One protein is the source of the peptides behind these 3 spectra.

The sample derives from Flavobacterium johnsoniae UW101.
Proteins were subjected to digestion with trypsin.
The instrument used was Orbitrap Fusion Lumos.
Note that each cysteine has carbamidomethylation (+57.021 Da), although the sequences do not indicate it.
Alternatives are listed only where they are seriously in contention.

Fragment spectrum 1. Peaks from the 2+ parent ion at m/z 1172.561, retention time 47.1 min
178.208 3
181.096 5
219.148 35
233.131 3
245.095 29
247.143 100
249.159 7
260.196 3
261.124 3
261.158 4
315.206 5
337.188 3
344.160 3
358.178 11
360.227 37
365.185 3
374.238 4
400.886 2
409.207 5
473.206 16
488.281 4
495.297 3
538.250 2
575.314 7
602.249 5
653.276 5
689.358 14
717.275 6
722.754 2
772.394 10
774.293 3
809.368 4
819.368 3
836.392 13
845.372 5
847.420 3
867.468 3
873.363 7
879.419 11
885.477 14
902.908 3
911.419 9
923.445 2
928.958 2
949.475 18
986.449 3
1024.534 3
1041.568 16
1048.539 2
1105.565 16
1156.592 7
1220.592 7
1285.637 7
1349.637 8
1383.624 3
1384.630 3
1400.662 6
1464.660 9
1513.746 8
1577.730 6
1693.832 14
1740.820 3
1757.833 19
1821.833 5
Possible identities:
  VFLYPM[+15.9949]LDEDGVLM[+15.9949]NSNNLK (confidence 0.99)
Peak annotations:
  219.148 a2
  245.095 internal PM[+15.9949]
  247.143 b2
  260.196 y2
  261.124 internal YP
  261.158 internal FL
  358.178 internal PM[+15.9949]L
  360.227 b3
  374.238 y3
  473.206 internal PM[+15.9949]LD
  488.281 y4
  575.314 y5
  602.249 internal PM[+15.9949]LDE
  689.358 y6
  717.275 internal PM[+15.9949]LDED
  772.394 y7-CH4SO
  819.368 y7-NH3
  836.392 y7
  879.419 y16-CH4SO²⁺
  885.477 y8-CH4SO
  902.908 y16-NH3²⁺
  911.419 y16²⁺
  949.475 y8
  1041.568 y10-CH4SO
  1048.539 y9
  1105.565 y10
  1156.592 y11-CH4SO
  1220.592 y11
  1285.637 y12-CH4SO
  1349.637 y12
  1400.662 y13-CH4SO
  1464.660 y13
  1513.746 y14-CH4SO
  1577.730 y14
  1757.833 y16-CH4SO
  1821.833 y16

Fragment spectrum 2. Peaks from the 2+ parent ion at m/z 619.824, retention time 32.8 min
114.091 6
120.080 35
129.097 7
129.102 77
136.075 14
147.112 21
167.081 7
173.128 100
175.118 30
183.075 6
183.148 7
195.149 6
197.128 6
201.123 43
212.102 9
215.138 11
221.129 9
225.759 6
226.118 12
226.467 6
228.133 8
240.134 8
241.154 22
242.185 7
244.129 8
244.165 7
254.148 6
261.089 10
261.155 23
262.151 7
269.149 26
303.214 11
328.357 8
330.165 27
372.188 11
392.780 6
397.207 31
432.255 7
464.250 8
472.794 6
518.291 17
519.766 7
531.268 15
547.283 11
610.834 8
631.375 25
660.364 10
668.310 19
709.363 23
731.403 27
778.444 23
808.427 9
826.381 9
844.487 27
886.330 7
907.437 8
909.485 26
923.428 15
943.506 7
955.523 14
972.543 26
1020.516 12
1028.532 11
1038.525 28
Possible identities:
  SLEMFLKENK (confidence 0.99)
Peak annotations:
  120.080 immonium F
  129.102 y1-H2O
  147.112 y1
  173.128 a2
  201.123 b2
  244.129 y2-NH3
  261.155 y2
  330.165 b3
  372.188 y3-H2O
  518.291 y4
  519.766 y8²⁺
  631.375 y5
  778.444 y6
  909.485 y7
  1020.516 y8-H2O
  1038.525 y8

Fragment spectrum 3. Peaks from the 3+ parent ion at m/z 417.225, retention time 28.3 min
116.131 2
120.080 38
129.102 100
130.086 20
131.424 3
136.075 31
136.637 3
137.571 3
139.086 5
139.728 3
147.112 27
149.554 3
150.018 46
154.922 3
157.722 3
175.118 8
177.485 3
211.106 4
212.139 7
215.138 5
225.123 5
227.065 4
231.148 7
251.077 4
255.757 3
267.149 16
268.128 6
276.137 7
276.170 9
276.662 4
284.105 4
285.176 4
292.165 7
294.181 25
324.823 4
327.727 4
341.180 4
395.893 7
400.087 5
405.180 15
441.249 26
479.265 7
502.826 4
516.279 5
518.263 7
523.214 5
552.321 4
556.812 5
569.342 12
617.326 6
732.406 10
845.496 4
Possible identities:
  M[+15.9949]KELYKFFK (confidence 0.99)
Peak annotations:
  120.080 immonium F
  129.102 y1-H2O
  130.086 y1-NH3
  136.075 immonium Y
  147.112 y1
  212.139 b2-CH4SO
  276.137 b2
  276.170 y2-H2O
  276.662 y4-NH3²⁺
  285.176 y4²⁺
  292.165 internal YK
  294.181 y2
  341.180 b3-CH4SO
  395.893 parent-CH4SO³⁺
  405.180 b3
  441.249 y3
  518.263 b4
  552.321 y4-NH3
  569.342 y4
  617.326 b5-CH4SO
  732.406 y5
  845.496 y6

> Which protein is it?
Nicotinate-nucleotide adenylyltransferase (Fjoh_2441, A5FH54).

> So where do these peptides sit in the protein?
SLEMFLKENK (277-286), VFLYPMLDEDGVLMNSNNLK (390-409), MKELYKFFK (414-422).

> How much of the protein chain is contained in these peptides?
Coverage: 39 of 486 residues, 8%.